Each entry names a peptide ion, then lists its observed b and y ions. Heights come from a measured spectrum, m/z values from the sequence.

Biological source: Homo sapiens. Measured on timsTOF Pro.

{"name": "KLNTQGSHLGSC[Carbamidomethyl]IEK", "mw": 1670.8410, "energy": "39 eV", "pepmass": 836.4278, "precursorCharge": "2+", "moz": [276.155,549.270,585.336,636.302,693.324,729.389,806.408,866.448,1087.520,1316.626], "RelativeIntensity": [67,44,53,22,20,98,36,24,100,73], "ion": ["y2","y4","b5","y5","y6","b7","y7","b8","y10","y12"]}

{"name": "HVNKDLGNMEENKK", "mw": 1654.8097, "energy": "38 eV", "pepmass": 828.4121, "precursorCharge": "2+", "moz": [237.135,275.208,351.178,389.251,479.272,518.293,594.299,647.336,707.383,778.376,878.448,892.419,949.441,1138.531,1177.552,1419.690], "RelativeIntensity": [100,94,39,65,64,32,53,39,37,11,28,21,83,35,12,10], "ion": ["b2","y2","b3","y3","b4","y4","b5","y5","b6","y6","b8","y7","y8","b10","y10","y12"]}

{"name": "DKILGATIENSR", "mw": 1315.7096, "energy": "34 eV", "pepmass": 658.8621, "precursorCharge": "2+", "moz": [244.129,357.213,376.194,470.297,505.237,527.319,598.356,618.321,719.368,790.405,812.488,847.427,960.511,1055.573,1073.595], "RelativeIntensity": [82,100,7,67,23,30,20,19,66,16,24,56,44,20,26], "ion": ["b2","b3","y3","b4","y4","b5","b6","y5","y6","y7","b8","y8","y9","b10","y10"]}

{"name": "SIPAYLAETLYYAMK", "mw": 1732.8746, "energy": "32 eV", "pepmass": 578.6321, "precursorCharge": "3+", "moz": [278.153,349.190,369.213,512.254,532.277,645.361,675.317,683.342,767.387,788.401,845.440,889.449,1018.491,1202.613], "RelativeIntensity": [50,55,40,73,71,43,100,71,65,49,12,43,29,41], "ion": ["y2","y3","b4","y4","b5","b6","y5","y11++","y13++","y6","b8","y7","y8","y10"]}

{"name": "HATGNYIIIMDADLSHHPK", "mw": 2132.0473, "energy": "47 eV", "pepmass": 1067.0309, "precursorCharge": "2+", "moz": [310.151,367.172,381.224,481.215,518.283,644.279,718.399,757.363,833.426,870.447,904.464,983.531,1019.490,1150.531,1229.598,1263.615,1300.635,1376.699,1415.662,1489.783], "RelativeIntensity": [96,42,57,78,64,61,97,63,15,72,67,75,69,67,98,66,15,31,100,16], "ion": ["b3","b4","y3","b5","y4","b6","y6","b7","y7","b8","y8","b9","y9","y10","b11","y11","b12","y12","b13","y13"]}

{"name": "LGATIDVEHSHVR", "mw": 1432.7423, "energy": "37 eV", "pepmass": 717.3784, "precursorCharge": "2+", "moz": [498.278,571.309,635.337,764.380,863.448,978.475,1091.559,1160.569], "RelativeIntensity": [90,97,84,57,100,16,21,66], "ion": ["y4","b6","y5","y6","y7","y8","y9","b11"]}

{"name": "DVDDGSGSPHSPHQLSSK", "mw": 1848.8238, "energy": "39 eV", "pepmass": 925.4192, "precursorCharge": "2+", "moz": [330.130,562.320,589.210,646.231,733.263,796.431,883.463,1020.522,1054.407,1117.575,1635.736], "RelativeIntensity": [64,51,88,39,100,27,55,29,54,12,12], "ion": ["b3","y5","b6","b7","b8","y7","y8","y9","b11","y10","y16"]}